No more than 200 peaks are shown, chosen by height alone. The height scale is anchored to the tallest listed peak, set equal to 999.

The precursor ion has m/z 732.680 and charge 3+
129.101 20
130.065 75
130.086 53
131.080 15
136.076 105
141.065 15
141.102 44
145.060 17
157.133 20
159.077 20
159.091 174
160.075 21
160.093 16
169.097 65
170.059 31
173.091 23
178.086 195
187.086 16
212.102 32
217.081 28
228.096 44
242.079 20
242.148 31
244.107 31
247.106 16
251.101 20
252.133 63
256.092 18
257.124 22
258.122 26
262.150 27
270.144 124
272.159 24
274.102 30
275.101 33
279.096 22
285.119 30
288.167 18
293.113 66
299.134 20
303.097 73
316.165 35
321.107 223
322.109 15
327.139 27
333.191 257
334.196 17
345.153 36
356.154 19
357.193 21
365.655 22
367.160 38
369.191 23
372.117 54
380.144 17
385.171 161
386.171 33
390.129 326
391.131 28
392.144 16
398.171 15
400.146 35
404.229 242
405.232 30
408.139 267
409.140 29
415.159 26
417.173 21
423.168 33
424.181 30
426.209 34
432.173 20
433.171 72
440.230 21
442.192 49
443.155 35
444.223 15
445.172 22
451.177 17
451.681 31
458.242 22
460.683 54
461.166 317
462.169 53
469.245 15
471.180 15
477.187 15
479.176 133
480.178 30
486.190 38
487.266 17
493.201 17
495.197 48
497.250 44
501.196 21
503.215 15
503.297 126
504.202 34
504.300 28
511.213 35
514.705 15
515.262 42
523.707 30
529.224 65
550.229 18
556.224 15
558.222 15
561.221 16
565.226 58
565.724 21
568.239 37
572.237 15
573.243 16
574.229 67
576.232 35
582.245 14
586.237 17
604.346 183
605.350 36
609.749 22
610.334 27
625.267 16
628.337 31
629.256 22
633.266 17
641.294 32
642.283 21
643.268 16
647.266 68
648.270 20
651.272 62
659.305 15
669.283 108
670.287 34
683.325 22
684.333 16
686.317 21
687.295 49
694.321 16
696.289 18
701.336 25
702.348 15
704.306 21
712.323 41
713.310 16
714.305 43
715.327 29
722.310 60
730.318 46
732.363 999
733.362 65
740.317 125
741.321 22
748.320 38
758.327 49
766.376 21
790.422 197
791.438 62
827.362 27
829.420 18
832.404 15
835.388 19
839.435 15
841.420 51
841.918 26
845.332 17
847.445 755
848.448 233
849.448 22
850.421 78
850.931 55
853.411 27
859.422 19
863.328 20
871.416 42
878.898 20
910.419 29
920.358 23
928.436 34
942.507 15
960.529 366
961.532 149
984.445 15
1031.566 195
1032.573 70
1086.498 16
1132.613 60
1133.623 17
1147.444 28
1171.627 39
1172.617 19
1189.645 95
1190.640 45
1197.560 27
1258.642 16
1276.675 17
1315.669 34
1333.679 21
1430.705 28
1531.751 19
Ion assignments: y2 (333.19), y3 (404.23), y4 (503.30), y5 (604.35), y6 (790.42), y7 (847.45), y8 (960.53), y9 (1031.57), y10 (1132.61), y11 (1189.65), y12 (1276.68), y13 (1333.68), y17^2 (859.42), b2 (321.11), b3 (408.14), b4 (479.18), b5 (576.23), b6 (647.27), b7 (748.32), b9 (920.36), y1-H2O (129.10), y1-NH3 (130.09), y2-NH3 (316.17), y11-H2O (1171.63), y13-H2O (1315.67), y14-H2O (1430.71), y15-H2O (1531.75), y15-H2O^2 (766.38), y17-H2O^2 (850.42), b2-H2O (303.10), b3-H2O (390.13), b4-H2O (461.17), b5-H2O (558.22), b6-H2O (629.26), b8-H2O (845.33), b12-H2O (1147.44), a1 (178.09), a2 (293.11), a3 (380.14), internal SA-CO (131.08), internal SA-H2O (141.07), internal AP-CO (141.10), internal GS (145.06), internal SA (159.08), internal AP (169.10), internal AT (173.09), internal TD (217.08), internal ALG (242.15), internal GW (244.11), internal PAT-H2O (252.13), internal DSA-H2O (256.09), internal AW (258.12), internal PAT (270.14), internal TVA (272.16), internal DSA (274.10), internal GWT (345.15), internal LGW (357.19), internal PATD (385.17), internal PATDG (442.19), internal GWTV (444.22), internal LGWT (458.24), internal PATDGS (529.22), imm(Y) (136.08), imm(W) (159.09), imm(W) M+1 (160.09), b2 M+1 (322.11), y2 M+1 (334.20), internal PATD M+1 (386.17), b3-H2O M+1 (391.13), y3 M+1 (405.23), b3 M+1 (409.14), b4-H2O M+1 (462.17), b4 M+1 (480.18), y4 M+1 (504.30), y5 M+1 (605.35), b6 M+1 (648.27), y7 M+1 (848.45), y7 M+2 (849.45), y8 M+1 (961.53), y9 M+1 (1032.57), y10 M+1 (1133.62), y11 M+1 (1190.64)
Sequence: [Acetyl]-YDSAPATDGSGTALGWTVAWK (90%)
Chemical formula: C99H142N24O33
Calculated mass: 2195.0171 Da
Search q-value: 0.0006
Protein match: Streptavidin (P22629)
Protein positions: 84-104
Organism: Streptomyces avidinii

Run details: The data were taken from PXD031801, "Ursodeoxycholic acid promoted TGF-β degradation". The origin of the sample is Mus musculus. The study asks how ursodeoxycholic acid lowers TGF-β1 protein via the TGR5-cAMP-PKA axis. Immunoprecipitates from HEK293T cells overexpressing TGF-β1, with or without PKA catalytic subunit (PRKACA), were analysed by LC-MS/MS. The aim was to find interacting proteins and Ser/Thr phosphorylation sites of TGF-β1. Sample conditions: strain: HEK293T; material: immunoprecipitate from cells. The proteins underwent trypsin digestion. The measurements used Orbitrap Fusion Lumos as the mass spectrometer and HCD for fragmentation.